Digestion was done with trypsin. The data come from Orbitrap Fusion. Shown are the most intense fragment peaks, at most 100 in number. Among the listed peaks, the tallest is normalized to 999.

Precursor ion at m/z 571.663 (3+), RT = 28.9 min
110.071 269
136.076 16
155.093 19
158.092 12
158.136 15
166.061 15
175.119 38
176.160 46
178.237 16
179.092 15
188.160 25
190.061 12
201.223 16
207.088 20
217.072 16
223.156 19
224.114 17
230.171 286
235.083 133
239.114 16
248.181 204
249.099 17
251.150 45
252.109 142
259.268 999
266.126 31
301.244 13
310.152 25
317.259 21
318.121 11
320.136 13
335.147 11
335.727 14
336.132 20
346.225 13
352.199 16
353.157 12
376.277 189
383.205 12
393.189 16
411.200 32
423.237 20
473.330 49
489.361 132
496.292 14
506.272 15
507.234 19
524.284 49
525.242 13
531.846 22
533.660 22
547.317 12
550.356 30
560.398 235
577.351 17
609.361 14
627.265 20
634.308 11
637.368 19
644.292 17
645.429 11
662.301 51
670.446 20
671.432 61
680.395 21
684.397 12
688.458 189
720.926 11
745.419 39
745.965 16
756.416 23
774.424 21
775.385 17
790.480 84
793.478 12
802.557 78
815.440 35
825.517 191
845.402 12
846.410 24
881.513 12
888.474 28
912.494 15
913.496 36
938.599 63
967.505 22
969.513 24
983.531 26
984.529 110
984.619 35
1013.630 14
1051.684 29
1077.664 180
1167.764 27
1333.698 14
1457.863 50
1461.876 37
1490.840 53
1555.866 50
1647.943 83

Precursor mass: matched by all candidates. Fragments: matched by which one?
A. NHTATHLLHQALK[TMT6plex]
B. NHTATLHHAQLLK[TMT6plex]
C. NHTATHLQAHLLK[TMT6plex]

Answer: A

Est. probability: 0.99
Peak annotations: Imm-H (110.071); a2+ (224.114); whole tag (230.171); b2-NH3+ (235.083); b2+ (252.109); HTA internal (310.152); b3-H2O+ (335.147); b3-NH3+ (336.132); THL internal (352.199); b3+ (353.157); y1+ (376.277); HTAT internal (411.200); ATHL internal (423.237); y2+ (489.361); b5-H2O+ (507.234); b5+ (525.242); y3+ (560.398); a6+ (634.308); b6-H2O+ (644.292); b6+ (662.301); y4-H2O+ (670.446); y4-NH3+ (671.432); y4+ (688.458); b7+ (775.385); y5+ (825.517); b8+ (888.474); y6+ (938.599); y7+ (1051.684); y11+ (1461.876)